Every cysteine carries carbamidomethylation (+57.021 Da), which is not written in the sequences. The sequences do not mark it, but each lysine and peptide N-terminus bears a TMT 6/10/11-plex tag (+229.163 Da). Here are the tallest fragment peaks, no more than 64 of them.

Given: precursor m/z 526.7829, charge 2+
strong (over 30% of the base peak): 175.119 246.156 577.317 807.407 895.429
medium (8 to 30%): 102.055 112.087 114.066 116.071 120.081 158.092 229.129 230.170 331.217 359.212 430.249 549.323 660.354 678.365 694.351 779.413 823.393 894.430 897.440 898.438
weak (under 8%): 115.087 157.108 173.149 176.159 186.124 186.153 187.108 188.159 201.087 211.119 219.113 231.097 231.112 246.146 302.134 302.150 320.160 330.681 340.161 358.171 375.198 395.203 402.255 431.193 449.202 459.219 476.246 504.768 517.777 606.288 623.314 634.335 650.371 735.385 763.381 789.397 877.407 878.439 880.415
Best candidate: EAFTEAR
Confidence: high, 99%
Other candidates: n/a
PTMs: only the fixed ones
Molecular formula: C43[13C]4H74N11[15N]O15
Precursor error: +1.1 ppm
Explained intensity: 73%
Bond coverage: 6 of 6
Taxon: Rattus norvegicus
Order not shown by the fragments: none
Annotation: 175.119 = y1, 246.156 = y2, 375.198 = y3, 476.246 = y4, 623.314 = y5, 694.351 = y6, 359.212 = b1, 430.249 = b2, 577.317 = b3, 678.365 = b4, 807.407 = b5, 878.439 = b6, 157.108 = y1-H2O, 158.092 = y1-NH3, 229.129 = y2-NH3, 358.171 = y3-NH3, 459.219 = y4-NH3, 606.288 = y5-NH3, 660.354 = b4-H2O, 789.397 = b5-H2O, 331.217 = a1, 402.255 = a2, 549.323 = a3, 650.371 = a4, 779.413 = a5, 517.777 = precursor-H2O^2, 201.087 = internal EA, 219.113 = internal AF, 231.097 = internal TE, 302.134 = internal TEA, 302.150 = internal AFT-H2O, 320.160 = internal AFT, 449.202 = internal AFTE, 102.055 = immonium E, 112.087 = immonium R-NH3, 120.081 = immonium F, 230.170 = cleaved tag

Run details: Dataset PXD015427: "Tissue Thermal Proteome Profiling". This one is from Rattus norvegicus. Protein cleavage by trypsin. Which instrument and fragmentation? Q Exactive and HCD.